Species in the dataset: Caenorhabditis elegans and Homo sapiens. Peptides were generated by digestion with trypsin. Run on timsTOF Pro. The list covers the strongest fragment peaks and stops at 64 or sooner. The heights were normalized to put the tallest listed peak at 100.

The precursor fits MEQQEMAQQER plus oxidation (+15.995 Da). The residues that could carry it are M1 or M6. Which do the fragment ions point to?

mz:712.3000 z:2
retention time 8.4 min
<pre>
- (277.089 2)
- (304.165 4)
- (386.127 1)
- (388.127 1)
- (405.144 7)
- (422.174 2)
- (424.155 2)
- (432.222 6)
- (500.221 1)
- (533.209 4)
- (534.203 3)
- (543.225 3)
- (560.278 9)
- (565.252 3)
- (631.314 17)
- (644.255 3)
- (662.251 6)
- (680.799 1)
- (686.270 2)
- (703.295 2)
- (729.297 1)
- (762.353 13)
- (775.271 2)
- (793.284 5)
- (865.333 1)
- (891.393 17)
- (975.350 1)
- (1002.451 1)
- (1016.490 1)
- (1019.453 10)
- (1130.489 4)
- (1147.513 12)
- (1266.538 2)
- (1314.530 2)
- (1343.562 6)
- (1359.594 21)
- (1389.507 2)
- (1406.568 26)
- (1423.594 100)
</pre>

The ions y6 at 762.353, y7 at 891.393 and y9 at 1147.513 fit M1 and not M6. It sits on M1: M[Oxidation]EQQEMAQQER.

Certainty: 99%
Annotated peaks:
304.165,y2
432.222,y3
560.278,y4
631.314,y5
762.353,y6
891.393,y7
1019.453,y8
1147.513,y9
277.089,b2
405.144,b3
533.209,b4
662.251,b5
793.284,b6
1130.489,y9-NH3
565.252,y9-H2O²⁺
775.271,b6-H2O
975.350,b8-NH3
703.295,p-H2O²⁺
1423.594,p